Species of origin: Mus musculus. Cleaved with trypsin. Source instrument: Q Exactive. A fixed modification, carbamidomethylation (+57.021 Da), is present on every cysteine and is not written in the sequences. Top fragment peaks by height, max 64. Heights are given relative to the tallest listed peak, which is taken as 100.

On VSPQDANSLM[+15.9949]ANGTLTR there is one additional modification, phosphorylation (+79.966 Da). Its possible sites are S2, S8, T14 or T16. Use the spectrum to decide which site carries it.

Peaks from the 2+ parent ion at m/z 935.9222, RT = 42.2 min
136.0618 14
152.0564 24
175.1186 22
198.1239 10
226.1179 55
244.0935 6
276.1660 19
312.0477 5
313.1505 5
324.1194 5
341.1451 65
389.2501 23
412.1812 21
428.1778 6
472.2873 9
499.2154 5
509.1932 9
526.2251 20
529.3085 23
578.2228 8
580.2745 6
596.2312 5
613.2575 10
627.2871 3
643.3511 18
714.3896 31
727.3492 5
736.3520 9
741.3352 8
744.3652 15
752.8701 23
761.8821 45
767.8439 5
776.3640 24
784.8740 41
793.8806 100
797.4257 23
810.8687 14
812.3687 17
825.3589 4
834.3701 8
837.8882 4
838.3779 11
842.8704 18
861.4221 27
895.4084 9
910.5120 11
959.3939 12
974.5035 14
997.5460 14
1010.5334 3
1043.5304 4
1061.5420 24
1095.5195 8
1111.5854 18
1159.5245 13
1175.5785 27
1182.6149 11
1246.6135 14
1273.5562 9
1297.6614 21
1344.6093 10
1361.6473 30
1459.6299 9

The modification lies on T14, hence VSPQDANSLM[+15.9949]ANGT[+79.9663]LTR. The evidence from y2 at 276.1660 and y3 at 389.2501 fits T14 and not T16. There is a fit between y6 at 741.3352, y7 at 812.3687 and y8 at 959.3939 and T14, and none between y6 at 741.3352, y7 at 812.3687 and y8 at 959.3939 and S8. Evidence: y7 at 812.3687, y15++ at 842.8704 and y10 at 1159.5245. Fits T14. Does not fit S2.

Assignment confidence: confident
What each peak is: {"y1": 175.12, "internal-PQ-CO": 198.12, "internal-PQ": 226.12, "internal-QD": 244.09, "y2": 276.17, "internal-SPQ": 313.15, "internal-PQD": 341.15, "y3": 389.25, "internal-PQDA": 412.18, "internal-SPQD": 428.18, "y4-H3PO4": 472.29, "internal-PQDAN": 526.23, "y5-H3PO4": 529.31, "b6-H2O": 580.27, "internal-PQDANS": 613.26, "y5": 627.29, "y6-H3PO4": 643.35, "y7-H3PO4": 714.39, "y6": 741.34, "y15-H3PO4++": 793.88, "y15-CH4SO++": 810.87, "y7": 812.37, "y15-NH3++": 834.37, "y15++": 842.87, "y8-H3PO4": 861.42, "b9-NH3": 895.41, "y8": 959.39, "y9-H3PO4": 974.50, "y10-H3PO4": 1061.54, "y10-CH4SO": 1095.52, "y10": 1159.52, "y11-H3PO4": 1175.58, "y12-H3PO4": 1246.61, "y11": 1273.56, "y12": 1344.61, "y13-H3PO4": 1361.65, "y13": 1459.63}